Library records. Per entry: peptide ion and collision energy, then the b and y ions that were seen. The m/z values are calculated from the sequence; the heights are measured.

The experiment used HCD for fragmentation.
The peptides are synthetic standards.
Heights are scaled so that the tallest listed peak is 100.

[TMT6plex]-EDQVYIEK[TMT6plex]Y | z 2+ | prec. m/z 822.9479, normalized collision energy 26
359.213, 16 = b1;
474.240, 86 = b2;
539.339, 40 = y2;
602.298, 27 = b3;
668.382, 34 = y3;
701.367, 46 = b4;
732.411, 100 = b8^2+;
781.466, 33 = y4;
864.430, 40 = b5;
944.529, 57 = y5;
977.514, 29 = b6;
1043.597, 27 = y6;
1106.557, 49 = b7;
1171.656, 95 = y7;
1286.683, 35 = y8

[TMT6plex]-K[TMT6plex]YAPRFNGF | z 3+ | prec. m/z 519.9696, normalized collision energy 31
166.086, 40 = y1;
223.108, 30 = y2;
294.218, 28 = b1^2+;
375.749, 38 = b2^2+;
411.268, 100 = b3^2+;
459.794, 9 = b4^2+;
537.845, 13 = b5^2+;
611.379, 23 = b6^2+;
668.401, 15 = b7^2+;
696.911, 19 = b8^2+;
737.373, 70 = y6;
808.410, 32 = y7;
821.529, 11 = b3;
971.473, 66 = y8

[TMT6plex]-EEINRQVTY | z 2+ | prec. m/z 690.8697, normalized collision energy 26
182.081, 11 = y1;
283.129, 41 = y2;
359.213, 29 = b1;
382.197, 4 = y3;
436.245, 61 = b5^2+;
488.255, 47 = b2;
500.275, 29 = b6^2+;
510.256, 8 = y4;
549.809, 68 = b7^2+;
600.333, 100 = b8^2+;
601.339, 46 = b3;
666.357, 10 = y5;
715.382, 29 = b4;
780.400, 15 = y6;
871.484, 11 = b5;
893.484, 31 = y7;
1022.527, 33 = y8;
1098.610, 11 = b7

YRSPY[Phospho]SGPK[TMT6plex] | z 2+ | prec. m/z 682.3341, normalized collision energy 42
320.172, 100 = b2;
376.276, 22 = y1;
407.204, 55 = b3;
473.328, 67 = y2;
479.236, 50 = y6^2+;
522.752, 7 = y7^2+;
530.350, 47 = y3;
617.382, 59 = y4;
891.340, 8 = b7;
957.464, 42 = y6;
1044.496, 11 = y7

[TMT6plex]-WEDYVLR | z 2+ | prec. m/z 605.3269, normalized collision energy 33
175.119, 99 = y1;
288.203, 6 = y2;
387.271, 3 = y3;
416.250, 14 = b1;
545.292, 13 = b2;
550.335, 100 = y4;
660.319, 93 = b3;
665.362, 13 = y5;
794.404, 11 = y6;
823.382, 36 = b4;
922.451, 46 = b5;
1035.535, 22 = b6

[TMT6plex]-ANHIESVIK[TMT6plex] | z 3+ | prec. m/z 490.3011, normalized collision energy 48
276.658, 19 = b3^2+;
301.207, 26 = b1;
333.200, 2 = b4^2+;
376.276, 35 = y1;
397.722, 3 = b5^2+;
415.250, 100 = b2;
441.238, 1 = b6^2+;
489.360, 20 = y2;
552.309, 41 = b3;
588.428, 3 = y3;
675.460, 5 = y4;
804.503, 3 = y5